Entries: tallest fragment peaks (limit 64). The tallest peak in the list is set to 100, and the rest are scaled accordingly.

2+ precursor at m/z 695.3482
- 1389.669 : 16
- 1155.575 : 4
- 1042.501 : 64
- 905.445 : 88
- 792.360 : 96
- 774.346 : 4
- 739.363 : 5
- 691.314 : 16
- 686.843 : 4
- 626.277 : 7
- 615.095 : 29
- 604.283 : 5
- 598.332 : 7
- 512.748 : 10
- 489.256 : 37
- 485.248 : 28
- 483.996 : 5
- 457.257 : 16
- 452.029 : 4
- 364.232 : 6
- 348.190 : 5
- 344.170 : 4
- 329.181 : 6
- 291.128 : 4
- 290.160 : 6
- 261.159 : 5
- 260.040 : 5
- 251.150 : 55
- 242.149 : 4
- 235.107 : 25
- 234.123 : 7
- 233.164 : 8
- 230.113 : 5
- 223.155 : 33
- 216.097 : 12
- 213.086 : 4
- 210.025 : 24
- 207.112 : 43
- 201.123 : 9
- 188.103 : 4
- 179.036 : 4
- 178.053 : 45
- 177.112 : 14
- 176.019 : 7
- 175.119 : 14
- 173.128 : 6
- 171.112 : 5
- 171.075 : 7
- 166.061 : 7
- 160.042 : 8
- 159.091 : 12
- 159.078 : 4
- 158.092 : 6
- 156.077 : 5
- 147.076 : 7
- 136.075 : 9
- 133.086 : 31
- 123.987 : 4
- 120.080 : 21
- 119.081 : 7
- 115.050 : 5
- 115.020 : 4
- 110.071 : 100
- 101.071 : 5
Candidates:
* SFLHLTSDQWR (firm)
Mods: none
Chemical formula: C63H92N18O18
Theoretical neutral mass: 1388.6837 Da
Precursor error: -1.3 ppm
Explained intensity: 68%
Bond coverage: 8 of 10
Precursor neutral mass: 1388.682 Da
Residues the ladder does not order: S1-F2, Q9-W10
Matched peaks:
- imm Q, 101.071
- imm H, 110.071
- imm F, 120.080
- y1-NH3, 158.092
- imm W, 159.091
- y1, 175.119
- a2, 207.112
- internal-LH-CO, 223.155
- internal-FL-CO, 233.164
- b2, 235.107
- internal-LH, 251.150
- internal-FL, 261.159
- y2-NH3, 344.170
- b3, 348.190
- internal-LHL, 364.232
- a4, 457.257
- b4, 485.248
- y3, 489.256
- y8-H2O²⁺, 512.748
- b5, 598.332
- y4, 604.283
- y5, 691.314
- y6-H2O, 774.346
- y6, 792.360
- y7, 905.445
- y8, 1042.501

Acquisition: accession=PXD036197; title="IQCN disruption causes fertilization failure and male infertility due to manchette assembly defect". Sample organism: Mus musculus. The study examines how loss of the IQ-motif protein IQCN causes sperm head defects and fertilization failure. Calmodulin was immunoprecipitated from testes of wild-type and Iqcn knockout mice (two per group) and co-precipitated proteins were quantified label-free by LC-MS to find calmodulin-binding proteins altered by IQCN loss. Sample conditions: strain: C57BL/6J; material: testis; time: 8 weeks of age; extract: calmodulin immunoprecipitation eluate. Digestion protease: trypsin. The mass spectrometer was Q Exactive HF. Charge deconvolution was applied to those fragments whose charge was readable.